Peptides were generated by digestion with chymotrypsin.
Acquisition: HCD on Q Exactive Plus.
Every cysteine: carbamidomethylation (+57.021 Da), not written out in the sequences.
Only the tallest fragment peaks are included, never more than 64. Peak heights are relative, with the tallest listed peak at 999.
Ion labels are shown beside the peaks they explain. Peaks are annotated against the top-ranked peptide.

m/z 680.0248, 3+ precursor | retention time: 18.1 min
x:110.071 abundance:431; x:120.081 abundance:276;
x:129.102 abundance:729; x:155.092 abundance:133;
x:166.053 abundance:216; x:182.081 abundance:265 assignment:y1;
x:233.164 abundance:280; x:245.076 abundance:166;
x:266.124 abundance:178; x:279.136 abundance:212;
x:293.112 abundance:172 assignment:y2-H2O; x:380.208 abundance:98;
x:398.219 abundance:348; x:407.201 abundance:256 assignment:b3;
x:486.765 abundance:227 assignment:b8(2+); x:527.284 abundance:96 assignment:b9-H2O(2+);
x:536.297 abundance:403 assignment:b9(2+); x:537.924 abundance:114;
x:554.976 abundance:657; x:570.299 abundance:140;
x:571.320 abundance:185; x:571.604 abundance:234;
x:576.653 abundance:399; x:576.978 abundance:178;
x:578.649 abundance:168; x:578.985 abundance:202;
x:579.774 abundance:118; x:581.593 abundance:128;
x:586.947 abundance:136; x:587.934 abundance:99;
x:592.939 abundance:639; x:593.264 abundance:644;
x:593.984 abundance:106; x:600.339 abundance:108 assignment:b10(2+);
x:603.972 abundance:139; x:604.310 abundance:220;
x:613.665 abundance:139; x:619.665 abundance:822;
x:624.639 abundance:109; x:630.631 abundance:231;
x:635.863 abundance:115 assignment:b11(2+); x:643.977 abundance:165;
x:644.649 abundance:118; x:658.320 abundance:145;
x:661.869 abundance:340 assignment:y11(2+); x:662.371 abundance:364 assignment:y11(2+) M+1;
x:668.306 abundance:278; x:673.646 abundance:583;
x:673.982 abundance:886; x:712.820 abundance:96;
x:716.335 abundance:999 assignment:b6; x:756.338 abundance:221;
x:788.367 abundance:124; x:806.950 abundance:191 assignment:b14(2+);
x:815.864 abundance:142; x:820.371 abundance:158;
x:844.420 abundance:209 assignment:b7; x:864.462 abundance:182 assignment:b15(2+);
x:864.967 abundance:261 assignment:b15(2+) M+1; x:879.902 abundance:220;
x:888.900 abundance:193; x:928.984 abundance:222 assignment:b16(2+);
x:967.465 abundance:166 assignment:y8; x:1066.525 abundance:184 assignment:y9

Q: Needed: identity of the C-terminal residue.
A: Tyrosine [Y].

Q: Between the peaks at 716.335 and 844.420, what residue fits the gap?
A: The interval measures 128.085 and matches lysine (K), residue mass 128.095.

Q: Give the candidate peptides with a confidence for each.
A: RSYPPDKKVKAKDVDEY
How sure: 0.99

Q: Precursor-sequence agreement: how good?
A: Theory gives m/z 680.0250; the error is then -0.3 ppm.

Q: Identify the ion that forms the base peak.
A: Ion b6 is the peak at m/z 716.335: the first 6 residues (RSYPPD), charge 1+.

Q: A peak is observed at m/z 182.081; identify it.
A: That's y1 at m/z 182.081, in other words the last residue (Y), charge 1+.